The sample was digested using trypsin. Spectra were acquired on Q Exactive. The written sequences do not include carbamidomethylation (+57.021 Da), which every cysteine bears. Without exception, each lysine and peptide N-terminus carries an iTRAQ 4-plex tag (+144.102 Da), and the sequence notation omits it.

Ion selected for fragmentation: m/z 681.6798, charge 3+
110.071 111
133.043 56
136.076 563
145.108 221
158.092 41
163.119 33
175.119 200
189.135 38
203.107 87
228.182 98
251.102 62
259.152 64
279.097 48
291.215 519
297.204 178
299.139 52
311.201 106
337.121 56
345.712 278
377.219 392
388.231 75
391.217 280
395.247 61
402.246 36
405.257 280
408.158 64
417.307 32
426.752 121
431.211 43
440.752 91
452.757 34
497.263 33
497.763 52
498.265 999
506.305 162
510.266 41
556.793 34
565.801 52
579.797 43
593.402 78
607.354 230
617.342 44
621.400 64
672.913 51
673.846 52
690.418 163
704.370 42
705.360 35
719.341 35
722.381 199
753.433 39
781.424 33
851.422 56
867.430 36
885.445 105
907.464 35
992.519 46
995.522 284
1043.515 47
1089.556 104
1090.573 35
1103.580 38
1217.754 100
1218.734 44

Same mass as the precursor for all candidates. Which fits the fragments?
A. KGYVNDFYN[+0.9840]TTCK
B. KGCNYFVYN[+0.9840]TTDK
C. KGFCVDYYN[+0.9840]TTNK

The answer is C. Matched fragment ions of the b and y series: 3 for A, 2 for B and 15 for C.

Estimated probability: 99%
Peaks accounted for: 133.043 C(cam) immonium, 136.076 Y immonium, 145.108 whole tag, 251.102 internal DY-CO, 279.097 internal DY, 291.215 y1, 311.201 b3²⁺, 388.231 y2-NH3, 391.217 b4²⁺, 405.257 y2, 417.307 b1, 440.752 b5²⁺, 498.265 b6²⁺, 506.305 y3, 579.797 b7²⁺, 593.402 a3, 607.354 y4, 621.400 b3, 704.370 y5-H2O, 705.360 y5-NH3, 722.381 y5, 753.433 a4, 781.424 b4, 867.430 y6-H2O, 885.445 y6, 995.522 b6